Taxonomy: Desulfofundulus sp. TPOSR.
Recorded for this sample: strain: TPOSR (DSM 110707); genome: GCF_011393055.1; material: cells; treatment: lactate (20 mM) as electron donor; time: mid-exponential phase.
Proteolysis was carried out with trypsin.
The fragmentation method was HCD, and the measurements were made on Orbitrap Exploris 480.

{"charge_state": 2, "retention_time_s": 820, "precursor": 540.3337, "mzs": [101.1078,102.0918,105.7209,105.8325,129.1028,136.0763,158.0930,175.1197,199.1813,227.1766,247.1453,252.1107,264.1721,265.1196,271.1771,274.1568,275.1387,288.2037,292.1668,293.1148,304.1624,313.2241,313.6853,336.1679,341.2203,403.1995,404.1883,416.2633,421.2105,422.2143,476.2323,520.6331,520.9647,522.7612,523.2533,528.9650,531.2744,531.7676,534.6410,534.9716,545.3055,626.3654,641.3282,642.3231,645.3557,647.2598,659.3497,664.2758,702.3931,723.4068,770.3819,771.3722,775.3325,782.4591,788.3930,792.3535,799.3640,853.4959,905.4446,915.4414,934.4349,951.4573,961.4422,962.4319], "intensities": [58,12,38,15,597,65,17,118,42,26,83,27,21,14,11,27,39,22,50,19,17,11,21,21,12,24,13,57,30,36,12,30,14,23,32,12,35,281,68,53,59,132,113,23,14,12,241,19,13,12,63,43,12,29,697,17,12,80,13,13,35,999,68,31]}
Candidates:
1. LLAGVPPEKR [90%]
Modifications: none | Formula: C49H86N14O13 | Theoretical neutral mass: 1078.6499 Da | Intensity explained: 11% | Backbone bonds with an ion: 4 of 9 | Protein: dITP/XTP pyrophosphatase (SAMN02745219_02466, A0A1M6IZW6) | Protein positions: 105-114
Fragment assignments: y1 at 175.1197; y5 at 626.3654; y5(2+) at 313.6853; y7 at 782.4591; y8 at 853.4959; b2 at 227.1766; y1-NH3 at 158.0930; a2 at 199.1813; Imm-K at 101.1078